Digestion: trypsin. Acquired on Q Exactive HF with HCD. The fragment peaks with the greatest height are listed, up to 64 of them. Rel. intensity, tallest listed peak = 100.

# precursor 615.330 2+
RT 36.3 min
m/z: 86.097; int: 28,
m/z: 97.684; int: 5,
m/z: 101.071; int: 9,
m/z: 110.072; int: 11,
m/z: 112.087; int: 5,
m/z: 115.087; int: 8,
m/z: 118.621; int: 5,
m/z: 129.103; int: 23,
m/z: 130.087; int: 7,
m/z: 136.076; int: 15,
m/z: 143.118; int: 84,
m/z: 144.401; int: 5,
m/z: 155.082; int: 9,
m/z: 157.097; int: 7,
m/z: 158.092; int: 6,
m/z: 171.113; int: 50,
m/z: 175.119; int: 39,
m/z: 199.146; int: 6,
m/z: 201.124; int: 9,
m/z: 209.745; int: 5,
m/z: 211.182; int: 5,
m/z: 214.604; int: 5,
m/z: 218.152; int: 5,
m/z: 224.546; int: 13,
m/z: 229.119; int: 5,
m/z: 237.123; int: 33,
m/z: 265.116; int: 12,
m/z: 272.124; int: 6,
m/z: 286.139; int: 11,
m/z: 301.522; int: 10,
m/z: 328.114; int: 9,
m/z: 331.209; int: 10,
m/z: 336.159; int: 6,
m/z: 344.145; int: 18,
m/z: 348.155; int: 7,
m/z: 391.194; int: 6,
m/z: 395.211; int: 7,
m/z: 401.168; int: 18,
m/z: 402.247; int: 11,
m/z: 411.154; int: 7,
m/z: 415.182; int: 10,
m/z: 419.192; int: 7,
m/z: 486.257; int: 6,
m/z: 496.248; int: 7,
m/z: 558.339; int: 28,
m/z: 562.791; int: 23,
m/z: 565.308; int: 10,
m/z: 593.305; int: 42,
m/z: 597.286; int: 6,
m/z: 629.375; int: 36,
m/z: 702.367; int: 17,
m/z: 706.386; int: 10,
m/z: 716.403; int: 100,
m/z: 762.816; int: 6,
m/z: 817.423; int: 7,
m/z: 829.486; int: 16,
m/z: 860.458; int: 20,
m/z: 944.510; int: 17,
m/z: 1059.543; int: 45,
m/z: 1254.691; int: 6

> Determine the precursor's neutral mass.
The expression (m/z − 1.00728) × 2 evaluates to 1228.645 Da.

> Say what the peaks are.
175.119: y1 +R | 331.209: y3 +GV | 402.247: y4 +A | 558.339: y6 +GV | 629.375: y7 +A | 716.403: y8 +S | 829.486: y9 +L | 944.510: y10 +D | 1059.543: y11 +D | 171.113: b2 +AV | 286.139: b3 +D | 401.168: b4 +D | 158.092: y1-NH3 | 496.248: b5-H2O | 143.118: a2 | 129.103: int GV-CO | 157.097: int GV | 201.124: int LS | 229.119: int DL | 344.145: int DDL | 86.097: immonium L/I | 112.087: immonium R-NH3

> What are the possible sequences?
* AVDDLSAGVAGVR - 0.99

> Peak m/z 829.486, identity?
You are looking at y9 at m/z 829.486, which corresponds to the last 9 residues (LSAGVAGVR), charge 1+.

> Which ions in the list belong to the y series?
y1, y3, y4, y6, y7, y8, y9, y10 and y11.

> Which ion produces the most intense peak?
The m/z 716.403 peak is y8, meaning the last 8 residues (SAGVAGVR), charge 1+.